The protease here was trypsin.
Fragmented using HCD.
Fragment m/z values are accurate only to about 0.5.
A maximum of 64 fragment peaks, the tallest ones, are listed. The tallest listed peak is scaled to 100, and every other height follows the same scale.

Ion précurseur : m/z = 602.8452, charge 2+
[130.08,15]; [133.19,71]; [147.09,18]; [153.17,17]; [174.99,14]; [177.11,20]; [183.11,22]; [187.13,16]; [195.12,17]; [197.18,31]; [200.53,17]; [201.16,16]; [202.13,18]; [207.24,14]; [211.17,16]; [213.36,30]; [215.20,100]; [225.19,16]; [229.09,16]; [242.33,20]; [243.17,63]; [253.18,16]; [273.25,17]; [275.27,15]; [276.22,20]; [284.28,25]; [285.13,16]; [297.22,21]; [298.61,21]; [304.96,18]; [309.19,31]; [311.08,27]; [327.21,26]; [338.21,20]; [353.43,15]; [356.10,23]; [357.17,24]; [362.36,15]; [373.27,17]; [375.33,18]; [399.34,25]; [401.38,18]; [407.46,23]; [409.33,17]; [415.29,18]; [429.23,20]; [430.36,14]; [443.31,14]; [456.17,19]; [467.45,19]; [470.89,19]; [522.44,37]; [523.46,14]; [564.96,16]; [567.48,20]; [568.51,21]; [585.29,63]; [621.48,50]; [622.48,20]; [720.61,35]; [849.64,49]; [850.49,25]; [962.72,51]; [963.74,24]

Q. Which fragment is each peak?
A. {"a2": 215.20, "b2-18": 225.19, "y2-18": 242.33, "b2": 243.17, "y3": 407.46, "b4-18": 467.45, "y4": 522.44, "y4 iso1": 523.46, "y5": 621.48, "y5 iso1": 622.48, "y6": 720.61, "y7": 849.64, "y7 iso1": 850.49, "y8": 962.72, "y8 iso1": 963.74}

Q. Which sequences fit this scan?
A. ELIEVVDFLK
Reliability: almost certain

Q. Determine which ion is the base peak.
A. m/z: 215.20 | Ion: a2 | Description: the first 2 residues (EL), charge 1+, minus CO

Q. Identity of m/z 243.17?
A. m/z 243.17, ion b2, the first 2 residues (EL), charge 1+.

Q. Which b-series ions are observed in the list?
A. b2.

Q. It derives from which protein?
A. ATP-dependent zinc metalloprotease FtsH (ftsH, Q9RYM2), residues 211 to 220.